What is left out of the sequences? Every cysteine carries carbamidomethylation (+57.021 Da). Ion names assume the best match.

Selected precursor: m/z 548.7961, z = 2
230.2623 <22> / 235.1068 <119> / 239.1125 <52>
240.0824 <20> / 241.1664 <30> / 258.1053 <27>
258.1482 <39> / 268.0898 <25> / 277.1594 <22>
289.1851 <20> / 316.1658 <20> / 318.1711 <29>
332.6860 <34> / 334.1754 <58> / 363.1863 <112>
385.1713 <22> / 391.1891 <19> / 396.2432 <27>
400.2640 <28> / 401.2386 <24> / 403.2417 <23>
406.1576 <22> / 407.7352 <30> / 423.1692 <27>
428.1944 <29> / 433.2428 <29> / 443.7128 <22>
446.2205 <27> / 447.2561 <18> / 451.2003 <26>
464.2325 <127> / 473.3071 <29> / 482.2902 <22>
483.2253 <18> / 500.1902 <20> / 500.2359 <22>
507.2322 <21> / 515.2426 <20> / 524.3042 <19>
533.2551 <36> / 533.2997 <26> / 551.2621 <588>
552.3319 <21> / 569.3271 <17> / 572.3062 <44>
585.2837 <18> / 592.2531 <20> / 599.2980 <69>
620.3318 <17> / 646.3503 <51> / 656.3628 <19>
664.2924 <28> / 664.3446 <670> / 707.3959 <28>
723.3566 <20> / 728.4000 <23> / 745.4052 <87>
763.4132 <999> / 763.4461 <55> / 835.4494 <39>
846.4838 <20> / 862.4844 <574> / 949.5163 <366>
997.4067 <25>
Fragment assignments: y3 at 363.1863 | y4 at 464.2325 | y5 at 551.2621 | y6 at 664.3446 | y7 at 763.4132 | y8 at 862.4844 | y9 at 949.5163 | b2 at 235.1068 | b3 at 334.1754 | b4 at 433.2428 | y4-H2O at 446.2205 | y5-H2O at 533.2551 | y7-H2O at 745.4052 | b3-H2O at 316.1658 | int VIST at 401.2386
Interpretation: FSVVISTSEK
Estimated confidence: 99%
Modifications: none | Molecular formula: C49H81N11O17 | Bonds covered: 7 of 9 | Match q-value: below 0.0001 | Protein match: Inositol polyphosphate 1-phosphatase (INPP1, P21327) | Measured neutral mass: 1095.578 Da | Stretches of unproven order: S8-K10

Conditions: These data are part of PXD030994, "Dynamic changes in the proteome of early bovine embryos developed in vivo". Organism of origin: Bos taurus. The study follows proteome changes across preimplantation development of bovine embryos produced in vivo in superovulated, inseminated donor cows. Pools of embryos at successive stages (8-12 cell, morula, compact morula, blastocyst in these runs) were compared by label-free spectral counting, with pairwise comparisons between consecutive stages. Sample details: strain: Holstein (donor dams); material: pooled embryos; setting: developed in vivo; time: 8-12 cell stage. Proteins were digested with trypsin. Spectrometer: timsTOF Pro.